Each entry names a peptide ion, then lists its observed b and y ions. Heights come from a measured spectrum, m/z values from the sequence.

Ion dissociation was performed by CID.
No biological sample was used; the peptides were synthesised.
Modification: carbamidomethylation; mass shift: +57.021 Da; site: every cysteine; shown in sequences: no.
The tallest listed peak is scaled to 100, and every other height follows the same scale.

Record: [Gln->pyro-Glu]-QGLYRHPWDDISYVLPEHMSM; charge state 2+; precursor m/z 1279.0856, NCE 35
505.190 → 9 y4
601.309 → 7 b5
626.281 → 5 b10++
726.339 → 1 b12++
731.285 → 62 y6
738.368 → 12 b6
807.870 → 4 b13++
835.421 → 1 b7
844.369 → 37 y7
857.405 → 7 b14++
913.947 → 3 b15++
943.438 → 6 y8
978.935 → 1 y16++
1021.500 → 5 b8
1026.994 → 4 b17++
1056.985 → 2 y17++
1095.524 → 28 b18++
1106.501 → 7 y9
1136.527 → 71 b9
1138.517 → 2 y18++
1161.044 → 31 b19++
1193.533 → 12 y10
1204.560 → 11 b20++
1223.570 → 4 y20++
1251.554 → 48 b10
1306.617 → 16 y11
1364.638 → 16 b11
1421.644 → 38 y12
1451.670 → 6 b12
1536.671 → 3 y13
1614.734 → 17 b13
1713.802 → 47 b14
1722.750 → 3 y14
1819.803 → 12 y15
1826.886 → 100 b15
1923.939 → 2 b16
1956.862 → 3 y16

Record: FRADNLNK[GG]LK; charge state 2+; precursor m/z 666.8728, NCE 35
260.197 → 14 y2
302.646 → 1 b5++
304.177 → 14 b2
359.188 → 1 b6++
375.214 → 6 b3
479.769 → 2 y7++
490.241 → 100 b4
502.335 → 18 y3
515.288 → 2 y8++
537.278 → 41 b8++
593.339 → 8 y9++
593.820 → 33 b9++
604.284 → 25 b5
616.378 → 20 y4
717.368 → 38 b6
729.462 → 8 y5
831.411 → 53 b7
843.505 → 71 y6
958.532 → 5 y7
1029.569 → 23 y8
1073.549 → 35 b8
1185.670 → 3 y9
1186.633 → 55 b9

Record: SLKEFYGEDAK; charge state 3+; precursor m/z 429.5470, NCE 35
201.123 → 8 b2
479.711 → 8 y8++
535.245 → 15 b9++
543.759 → 100 y9++
600.301 → 3 y10++

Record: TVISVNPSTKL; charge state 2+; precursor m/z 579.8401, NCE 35
201.123 → 23 b2
260.197 → 6 y2
314.207 → 11 b3
361.245 → 3 y3
401.239 → 5 b4
448.277 → 1 y4
479.782 → 69 y9++
500.308 → 18 b5
514.293 → 14 b10++
529.316 → 3 y10++
545.329 → 25 y5
614.351 → 14 b6
659.372 → 67 y6
758.441 → 16 y7
798.436 → 3 b8
845.473 → 59 y8
899.483 → 7 b9
958.557 → 100 y9
1027.578 → 8 b10

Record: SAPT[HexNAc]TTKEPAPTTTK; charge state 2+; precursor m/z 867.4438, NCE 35
248.160 → 1 y2
349.208 → 3 y3
422.724 → 3 y8++
450.256 → 1 y4
547.309 → 23 y5
560.256 → 2 b4
587.819 → 4 y11++
618.346 → 1 y6
661.304 → 1 b5
693.343 → 3 b12++
715.398 → 52 y7
739.883 → 3 y12++
743.867 → 4 b13++
788.409 → 100 y13++
823.928 → 3 y14++
844.441 → 36 y8
972.536 → 18 y9
1019.489 → 17 b8
1073.584 → 14 y10
1174.631 → 10 y11
1187.579 → 7 b10
1284.632 → 2 b11
1385.679 → 5 b12
1486.727 → 2 b13

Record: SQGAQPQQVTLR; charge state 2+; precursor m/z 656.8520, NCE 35
216.098 → 7 b2
273.119 → 6 b3
288.203 → 3 y2
344.156 → 11 b4
389.251 → 17 y3
421.248 → 2 y7++
472.215 → 29 b5
485.277 → 4 y8++
488.319 → 8 y4
549.307 → 15 y10++
613.336 → 2 y11++
616.378 → 5 y5
697.326 → 2 b7
744.436 → 2 y6
825.385 → 5 b8
841.489 → 100 y7
924.453 → 10 b9
969.548 → 18 y8
1025.501 → 2 b10
1040.585 → 4 y9
1097.606 → 17 y10
1138.585 → 3 b11

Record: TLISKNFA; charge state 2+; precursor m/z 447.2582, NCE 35
215.139 → 45 b2
283.650 → 3 y5++
328.223 → 13 b3
329.200 → 2 b6++
340.192 → 7 y6++
396.734 → 1 y7++
402.734 → 11 b7++
415.255 → 3 b4
479.261 → 3 y4
566.293 → 28 y5
657.393 → 1 b6
679.377 → 100 y6
804.461 → 2 b7

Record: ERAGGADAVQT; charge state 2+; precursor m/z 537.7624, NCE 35
236.119 → 1 b5++
248.124 → 19 y2
286.151 → 3 b2
329.151 → 4 b7++
347.193 → 4 y3
357.188 → 2 b3
364.670 → 5 b8++
414.210 → 28 b4
418.230 → 3 y4
471.231 → 12 b5
473.241 → 12 y10++
478.233 → 100 b10++
533.257 → 3 y5
657.295 → 10 b7
661.315 → 4 y7
718.337 → 3 y8
728.332 → 17 b8
789.374 → 5 y9
827.401 → 52 b9
945.475 → 2 y10
955.459 → 6 b10

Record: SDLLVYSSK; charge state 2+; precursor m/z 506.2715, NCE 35
203.066 → 12 b2
234.145 → 3 y2
316.150 → 39 b3
321.177 → 17 y3
405.242 → 14 y7++
429.234 → 44 b4
484.240 → 76 y4
528.303 → 38 b5
583.309 → 100 y5
691.366 → 14 b6
696.393 → 58 y6
778.398 → 4 b7
809.477 → 40 y7
865.430 → 1 b8

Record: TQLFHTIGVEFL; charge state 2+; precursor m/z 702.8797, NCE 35
230.114 → 3 b2
279.170 → 18 y2
343.198 → 2 b3
408.213 → 23 y3
490.266 → 3 b4
499.277 → 4 b9++
507.281 → 2 y4
564.303 → 34 y5
588.327 → 8 y10++
627.325 → 2 b5
637.332 → 52 b11++
677.387 → 4 y6
728.373 → 3 b6
778.435 → 2 y7
841.457 → 19 b7
898.478 → 6 b8
915.493 → 3 y8
997.547 → 100 b9
1062.562 → 4 y9
1126.589 → 38 b10
1175.646 → 9 y10
1273.658 → 1 b11

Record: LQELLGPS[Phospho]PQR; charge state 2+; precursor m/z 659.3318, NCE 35
242.150 → 12 b2
303.178 → 2 y2
371.193 → 16 b3
400.230 → 11 y3
484.277 → 19 b4
538.760 → 3 y9++
567.229 → 11 y4
597.361 → 41 b5
602.790 → 17 y10++
721.303 → 100 y6
834.387 → 30 y7
918.433 → 2 b8
947.471 → 12 y8
1076.514 → 12 y9
1143.545 → 4 b10

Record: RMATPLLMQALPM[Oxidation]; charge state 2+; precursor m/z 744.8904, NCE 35
263.106 → 38 y2
376.190 → 4 y3
447.227 → 2 y4
460.234 → 6 b4
521.780 → 2 b9++
557.286 → 11 b5
575.286 → 4 y5
613.841 → 11 b11++
662.367 → 3 b12++
670.370 → 5 b6
706.326 → 5 y6
783.455 → 9 b7
819.410 → 1 y7
914.495 → 10 b8
1029.547 → 7 y9
1042.554 → 5 b9
1113.591 → 9 b10
1130.595 → 2 y10
1226.675 → 100 b11

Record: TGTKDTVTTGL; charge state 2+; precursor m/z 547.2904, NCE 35
159.076 → 4 b2
189.123 → 26 y2
260.124 → 4 b3
290.171 → 51 y3
388.219 → 3 b4
391.219 → 64 y4
402.709 → 3 b8++
417.732 → 3 y8++
453.232 → 12 b9++
468.256 → 8 y9++
481.743 → 53 b10++
490.287 → 13 y5
503.246 → 9 b5
591.335 → 5 y6
604.294 → 12 b6
703.362 → 100 b7
706.362 → 4 y7
804.410 → 92 b8
834.457 → 7 y8
905.457 → 63 b9
935.504 → 7 y9
962.479 → 21 b10